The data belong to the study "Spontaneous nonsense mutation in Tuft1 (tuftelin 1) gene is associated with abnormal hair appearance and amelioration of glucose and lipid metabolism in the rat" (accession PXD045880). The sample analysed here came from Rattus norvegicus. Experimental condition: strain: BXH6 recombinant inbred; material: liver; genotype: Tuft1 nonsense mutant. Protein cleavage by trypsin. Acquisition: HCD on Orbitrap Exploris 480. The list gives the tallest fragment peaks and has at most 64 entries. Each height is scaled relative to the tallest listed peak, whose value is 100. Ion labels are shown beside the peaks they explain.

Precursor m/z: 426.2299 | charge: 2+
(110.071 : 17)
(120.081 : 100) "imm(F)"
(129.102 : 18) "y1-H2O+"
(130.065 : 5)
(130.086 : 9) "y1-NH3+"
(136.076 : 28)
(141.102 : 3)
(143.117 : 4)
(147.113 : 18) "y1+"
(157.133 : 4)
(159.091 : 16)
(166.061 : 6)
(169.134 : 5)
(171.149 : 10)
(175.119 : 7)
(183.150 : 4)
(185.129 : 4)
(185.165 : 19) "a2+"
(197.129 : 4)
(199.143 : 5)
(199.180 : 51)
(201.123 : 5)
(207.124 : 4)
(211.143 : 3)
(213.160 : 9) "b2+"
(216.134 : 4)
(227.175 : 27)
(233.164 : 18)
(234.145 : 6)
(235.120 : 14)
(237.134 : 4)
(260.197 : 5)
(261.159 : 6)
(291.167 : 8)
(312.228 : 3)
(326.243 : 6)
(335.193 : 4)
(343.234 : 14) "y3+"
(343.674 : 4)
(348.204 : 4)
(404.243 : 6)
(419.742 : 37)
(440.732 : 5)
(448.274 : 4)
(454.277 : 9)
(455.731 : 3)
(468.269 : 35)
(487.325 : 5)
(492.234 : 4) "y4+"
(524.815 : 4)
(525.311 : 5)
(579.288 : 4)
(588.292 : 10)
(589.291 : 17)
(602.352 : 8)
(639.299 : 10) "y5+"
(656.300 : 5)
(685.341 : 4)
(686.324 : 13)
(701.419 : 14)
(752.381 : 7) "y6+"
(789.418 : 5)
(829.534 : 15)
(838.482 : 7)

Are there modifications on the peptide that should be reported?
Yes, the peptide is modified: methylthio (MMTS) blocking on C4.

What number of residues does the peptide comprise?
The peptide is 7 residues long.

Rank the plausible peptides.
VLFC[+45.9877]PVK, probability 95%
Likely interfering peptide: LILPHVDVQLK [z=3] - b2+ 227.175, y2+ 260.197, y4+ 487.325, y5+ 602.352, y6+ 701.419, y7+ 838.482